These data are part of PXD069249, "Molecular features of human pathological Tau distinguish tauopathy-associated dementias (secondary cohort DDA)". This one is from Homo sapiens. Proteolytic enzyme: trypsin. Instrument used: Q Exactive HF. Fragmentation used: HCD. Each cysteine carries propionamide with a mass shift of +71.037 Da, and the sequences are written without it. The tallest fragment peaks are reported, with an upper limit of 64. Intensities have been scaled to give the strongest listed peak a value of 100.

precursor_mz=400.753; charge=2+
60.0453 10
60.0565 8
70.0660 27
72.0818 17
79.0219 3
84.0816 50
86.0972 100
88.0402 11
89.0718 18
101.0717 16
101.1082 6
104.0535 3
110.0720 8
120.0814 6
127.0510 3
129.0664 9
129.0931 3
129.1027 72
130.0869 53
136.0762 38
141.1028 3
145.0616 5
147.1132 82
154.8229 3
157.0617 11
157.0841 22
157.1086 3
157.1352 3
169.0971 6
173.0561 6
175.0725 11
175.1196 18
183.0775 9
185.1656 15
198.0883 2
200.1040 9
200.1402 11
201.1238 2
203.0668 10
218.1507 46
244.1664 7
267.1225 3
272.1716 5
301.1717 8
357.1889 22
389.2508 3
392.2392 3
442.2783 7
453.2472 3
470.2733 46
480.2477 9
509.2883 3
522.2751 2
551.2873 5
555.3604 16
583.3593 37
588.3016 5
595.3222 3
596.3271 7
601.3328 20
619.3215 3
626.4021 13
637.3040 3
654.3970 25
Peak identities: 147.1132: y1, 218.1507: y2, 357.1889: b3, 470.2733: b4, 583.3593: b5, 654.3970: b6, 129.1027: y1-H2O, 130.0869: y1-NH3, 200.1402: y2-H2O, 201.1238: y2-NH3, 453.2472: b4-NH3, 442.2783: a4, 555.3604: a5, 626.4021: a6, 392.2392: prec-NH3++, 84.0816: imm. K-NH3, 86.0972: imm. L/I, 101.1082: imm. K
Peptide matches:
1. RAEILAK, 0.60
Neutral mass: 799.491 Da